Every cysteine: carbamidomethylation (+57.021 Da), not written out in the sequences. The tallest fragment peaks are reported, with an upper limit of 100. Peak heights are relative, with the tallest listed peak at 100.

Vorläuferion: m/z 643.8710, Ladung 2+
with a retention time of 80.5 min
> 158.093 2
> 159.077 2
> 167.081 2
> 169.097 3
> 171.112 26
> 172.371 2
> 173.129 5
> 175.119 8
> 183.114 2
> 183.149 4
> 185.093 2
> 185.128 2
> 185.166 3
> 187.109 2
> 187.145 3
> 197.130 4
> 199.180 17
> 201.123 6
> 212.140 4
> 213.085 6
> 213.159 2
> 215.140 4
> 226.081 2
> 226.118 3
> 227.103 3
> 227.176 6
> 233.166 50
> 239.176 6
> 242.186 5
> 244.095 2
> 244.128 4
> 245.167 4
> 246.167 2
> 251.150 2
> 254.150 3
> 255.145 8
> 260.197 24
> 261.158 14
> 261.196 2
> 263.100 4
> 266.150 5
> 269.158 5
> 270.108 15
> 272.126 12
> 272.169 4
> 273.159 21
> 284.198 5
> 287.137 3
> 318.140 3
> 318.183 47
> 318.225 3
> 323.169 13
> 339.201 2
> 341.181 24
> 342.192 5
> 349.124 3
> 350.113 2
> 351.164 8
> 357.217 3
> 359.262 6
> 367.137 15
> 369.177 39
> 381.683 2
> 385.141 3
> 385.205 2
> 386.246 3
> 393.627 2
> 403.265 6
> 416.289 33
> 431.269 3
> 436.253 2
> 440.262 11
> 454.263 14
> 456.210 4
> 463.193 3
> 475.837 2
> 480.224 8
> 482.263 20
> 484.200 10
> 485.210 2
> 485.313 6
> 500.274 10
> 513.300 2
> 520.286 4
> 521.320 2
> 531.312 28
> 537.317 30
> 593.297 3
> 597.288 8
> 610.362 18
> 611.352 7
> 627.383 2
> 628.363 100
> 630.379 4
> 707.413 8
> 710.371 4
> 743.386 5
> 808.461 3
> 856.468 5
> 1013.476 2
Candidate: GLFIIDPN[Deamidated]GVIK
Probability correct: 99%
PTMs: deamidation on N8; Calculated monoisotopic mass: 1285.7282 Da; Error: -0.6 ppm; Source protein: Thioredoxin-dependent peroxide reductase, mitochondrial (PRDX3, P30048); Position in protein: 185-196; Taxon: Homo sapiens; Observed mass: 1285.727 Da
Annotated peaks:
mz,ion
260.197,y2
359.262,y3
416.289,y4
531.312,y5
628.363,y6
743.386,y7
856.468,y8
171.112,b2
318.183,b3
431.269,b4
242.186,y2-H2O
611.352,y6-NH3
270.108,int PN[Deamidated]G
369.177,int PN[Deamidated]GV
385.205,int N[Deamidated]GVI

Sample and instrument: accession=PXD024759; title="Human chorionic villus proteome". Organism: Homo sapiens. Conditions of this sample: material: chorionic villus. The sample was digested using trypsin. Tandem mass spectra were obtained on Q Exactive.